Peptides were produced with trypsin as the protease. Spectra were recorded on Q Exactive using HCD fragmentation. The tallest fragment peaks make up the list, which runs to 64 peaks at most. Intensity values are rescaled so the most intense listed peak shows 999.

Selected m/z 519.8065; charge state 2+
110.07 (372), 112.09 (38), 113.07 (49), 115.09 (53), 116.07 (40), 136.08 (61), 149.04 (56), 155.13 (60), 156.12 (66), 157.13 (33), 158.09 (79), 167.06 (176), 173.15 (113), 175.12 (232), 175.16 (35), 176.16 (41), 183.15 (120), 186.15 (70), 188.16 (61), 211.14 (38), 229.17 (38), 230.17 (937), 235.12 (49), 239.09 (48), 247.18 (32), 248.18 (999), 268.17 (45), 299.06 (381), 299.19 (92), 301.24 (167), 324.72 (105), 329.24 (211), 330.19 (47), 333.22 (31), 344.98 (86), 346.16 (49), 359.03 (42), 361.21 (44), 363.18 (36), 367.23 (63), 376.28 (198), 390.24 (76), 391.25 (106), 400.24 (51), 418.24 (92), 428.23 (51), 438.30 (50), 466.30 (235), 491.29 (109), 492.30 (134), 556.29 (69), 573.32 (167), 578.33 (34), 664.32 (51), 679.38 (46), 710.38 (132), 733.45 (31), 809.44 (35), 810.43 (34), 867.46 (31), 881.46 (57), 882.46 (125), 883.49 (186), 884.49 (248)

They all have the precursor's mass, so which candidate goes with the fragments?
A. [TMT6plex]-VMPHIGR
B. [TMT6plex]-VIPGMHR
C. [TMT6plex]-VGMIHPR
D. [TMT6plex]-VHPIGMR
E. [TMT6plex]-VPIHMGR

Best fit: D

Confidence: fairly confident, 95%
Interpreted peaks: 175.12 is y1 | 363.18 is y3 | 573.32 is y5 | 710.38 is y6 | 329.24 is b1 | 466.30 is b2 | 733.45 is b5 | 367.23 is b5++ | 158.09 is y1-NH3 | 346.16 is y3-NH3 | 556.29 is y5-NH3 | 301.24 is a1 | 438.30 is a2 | 268.17 is internal PIG | 110.07 is Imm-H | 112.09 is Imm-R-NH3 | 230.17 is intact tag